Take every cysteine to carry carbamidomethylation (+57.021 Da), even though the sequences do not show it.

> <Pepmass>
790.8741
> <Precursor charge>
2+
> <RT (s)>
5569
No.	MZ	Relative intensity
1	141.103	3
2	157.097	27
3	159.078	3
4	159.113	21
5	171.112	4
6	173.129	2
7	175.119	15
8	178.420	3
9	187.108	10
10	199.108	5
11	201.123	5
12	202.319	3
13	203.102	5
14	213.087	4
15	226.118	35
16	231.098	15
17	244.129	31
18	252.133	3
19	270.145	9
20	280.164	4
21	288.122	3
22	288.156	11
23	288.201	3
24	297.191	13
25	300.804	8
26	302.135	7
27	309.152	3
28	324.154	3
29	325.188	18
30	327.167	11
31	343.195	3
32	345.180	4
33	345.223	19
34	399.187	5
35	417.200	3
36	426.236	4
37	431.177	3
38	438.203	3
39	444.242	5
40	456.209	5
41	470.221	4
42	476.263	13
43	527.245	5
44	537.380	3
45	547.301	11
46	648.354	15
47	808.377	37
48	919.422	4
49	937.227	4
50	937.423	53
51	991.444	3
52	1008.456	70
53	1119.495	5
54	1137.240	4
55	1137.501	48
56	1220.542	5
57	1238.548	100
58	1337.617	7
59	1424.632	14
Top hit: GVSVTEAECTAMGLR - confident
Formula: C63H109N19O24S2
Mass error: +0.1 ppm
Bond coverage: 13 of 14
Observed mass: 1579.734 Da
Order not shown by the fragments: G1-V2
Interpreted peaks:
ion	m/z
b2	157.097
int. VS-CO	159.113
int. GL	171.112
int. VT-CO	173.129
y1	175.119
int. VS	187.108
int. VT	201.123
int. TE-CO	203.102
int. TE-H2O	213.087
b3-H2O	226.118
int. TE	231.098
b3	244.129
int. SVT-H2O	270.145
int. SVT	288.156
y2	288.201
int. TEA	302.135
b4-H2O	325.188
b4	343.195
y3	345.223
int. SVTE	417.200
b5-H2O	426.236
int. TEAE	431.177
b5	444.242
y4	476.263
y5	547.301
y6	648.354
y7	808.377
y8	937.423
y9	1008.456
y10-H2O	1119.495
y10	1137.501
y11-H2O	1220.542
y11	1238.548
y12	1337.617

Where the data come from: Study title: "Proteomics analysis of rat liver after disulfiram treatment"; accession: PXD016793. Sample: Rattus norvegicus. Conditions of this sample: strain: Sprague-Dawley; material: liver; treatment: disulfiram; dose: 100 mg/kg body weight; medium: standard diet; time: 12 weeks. The digesting enzyme was trypsin. Instrument: Q Exactive; fragmentation: HCD.